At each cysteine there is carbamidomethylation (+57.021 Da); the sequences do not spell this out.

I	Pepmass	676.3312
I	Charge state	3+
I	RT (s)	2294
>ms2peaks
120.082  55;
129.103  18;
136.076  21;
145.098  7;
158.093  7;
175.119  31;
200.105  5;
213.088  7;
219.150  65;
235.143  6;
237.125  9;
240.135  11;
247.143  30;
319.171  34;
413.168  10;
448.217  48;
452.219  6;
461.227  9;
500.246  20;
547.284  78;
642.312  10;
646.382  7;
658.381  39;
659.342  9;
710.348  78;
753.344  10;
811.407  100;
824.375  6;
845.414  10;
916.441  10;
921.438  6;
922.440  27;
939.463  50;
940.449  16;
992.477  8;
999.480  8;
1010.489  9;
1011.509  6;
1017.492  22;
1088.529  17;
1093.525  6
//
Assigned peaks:
ion	m/z
y1	175.12
y3	319.17
y4	448.22
y5	547.28
y6	710.35
y7	811.41
y8	939.46
y9	1010.49
y17++	940.45
b2	247.14
b7	845.41
b8	916.44
b9	1017.49
b10	1088.53
y1-NH3	158.09
y8-H2O	921.44
y8-NH3	922.44
y8-H2O++	461.23
y9-H2O	992.48
y10-H2O	1093.53
y14-H2O++	753.34
b9-H2O	999.48
b9-H2O++	500.25
a2	219.15
internal AQ	200.11
internal PD	213.09
internal PDEA	413.17
imm. F	120.08
imm. Y	136.08
Putative IDs:
1) FVEKPDEATAQTYVESGR - 0.99
Chemical formula: C88H135N23O32 | Calculated monoisotopic mass: 2025.9643 Da | Precursor mass error: +3.7 ppm | Matched intensity: 86% | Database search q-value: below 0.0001 | From protein: mannose-1-phosphate guanylyltransferase (BruAb2_0834, Q577F7) | Position in protein: 170-187 | Neutral mass: 2025.972 Da | Order not shown by the fragments: E3-E7, S16-G17

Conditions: Sample from Brucella abortus. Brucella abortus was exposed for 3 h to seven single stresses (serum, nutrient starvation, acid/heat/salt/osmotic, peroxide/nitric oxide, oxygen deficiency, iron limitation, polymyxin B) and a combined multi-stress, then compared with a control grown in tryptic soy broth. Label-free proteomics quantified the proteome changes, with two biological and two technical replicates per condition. Sample conditions: strain: 104-M; material: cells. Enzymatic digestion was performed using trypsin. Data acquired on Q Exactive.